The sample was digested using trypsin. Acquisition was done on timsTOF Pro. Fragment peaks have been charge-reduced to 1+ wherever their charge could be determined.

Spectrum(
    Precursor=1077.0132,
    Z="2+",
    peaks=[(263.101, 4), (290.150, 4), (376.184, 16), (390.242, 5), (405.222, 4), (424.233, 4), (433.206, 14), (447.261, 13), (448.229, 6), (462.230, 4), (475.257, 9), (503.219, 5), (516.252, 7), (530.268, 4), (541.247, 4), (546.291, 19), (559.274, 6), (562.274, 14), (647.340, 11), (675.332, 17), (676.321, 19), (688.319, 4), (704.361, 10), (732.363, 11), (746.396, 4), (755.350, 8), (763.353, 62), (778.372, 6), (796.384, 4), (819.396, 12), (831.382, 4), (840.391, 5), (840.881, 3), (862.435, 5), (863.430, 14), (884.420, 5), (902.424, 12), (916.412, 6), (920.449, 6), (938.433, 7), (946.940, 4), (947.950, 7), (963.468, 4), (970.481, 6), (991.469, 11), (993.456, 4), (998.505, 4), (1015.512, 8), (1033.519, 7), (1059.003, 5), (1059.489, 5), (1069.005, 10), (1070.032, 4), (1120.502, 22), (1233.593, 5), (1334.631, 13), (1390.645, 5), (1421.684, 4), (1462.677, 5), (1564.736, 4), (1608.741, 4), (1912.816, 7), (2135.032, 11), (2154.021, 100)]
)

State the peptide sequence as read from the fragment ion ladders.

The precursor at m/z 1077.0132, charge 2+, has a neutral mass of 2152.012 Da.

y ions: C-terminus first, starting mass water plus a proton (19.018):
y ion 448.229: +429.211 = a gap that this step does not resolve
y ion 562.274: +114.045 = N
y ion 676.321: +114.047 = N
y ion 763.353: +87.032 = S
y ion 862.435: +99.082 = V
y ion 991.469: +129.034 = E
y ion 1120.502: +129.033 = E
y ion 1233.593: +113.091 = L/I
y ion 1334.631: +101.038 = T
Gap from the last y ion to MH+: 818.39 = a gap that this step does not resolve

b ladder from the N-terminus, baseline proton = 1.007:
b ion 376.184: +375.177 = a gap that this step does not resolve
b ion 475.257: +99.073 = V
b ion 546.291: +71.034 = A
b ion 675.332: +129.041 = E
b ion 732.363: +57.031 = G
b ion 819.396: +87.033 = S
b ion 920.449: +101.053 = T
b ion 1033.519: +113.070 = L/I

Combined: {375.177}VAEGSTLEEVSNN{429.211}. These steps give only the mass of each gap. Each L may be isoleucine.

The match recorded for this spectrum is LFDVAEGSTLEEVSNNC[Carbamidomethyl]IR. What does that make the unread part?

LFD weighs 375.179, for the gap of 375.177.
C[Carbamidomethyl]IR weighs 429.216, for the gap of 429.211.
The peptide's calculated mass is 2152.011 Da.

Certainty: very high
Identified fragments:
263.101  internal FD
376.184  b3
433.206  internal FDVA
447.261  a4
448.229  y3
475.257  b4
546.291  b5
562.274  y4
647.340  a6
675.332  b6
676.321  y5
704.361  a7
732.363  b7
763.353  y6
819.396  b8
831.382  y15-NH3++
862.435  y7
902.424  b9-H2O
920.449  b9
938.433  y17-NH3++
946.940  y17++
991.469  y8
1015.512  b10-H2O
1033.519  b10
1120.502  y9
1233.593  y10
1334.631  y11
1421.684  y12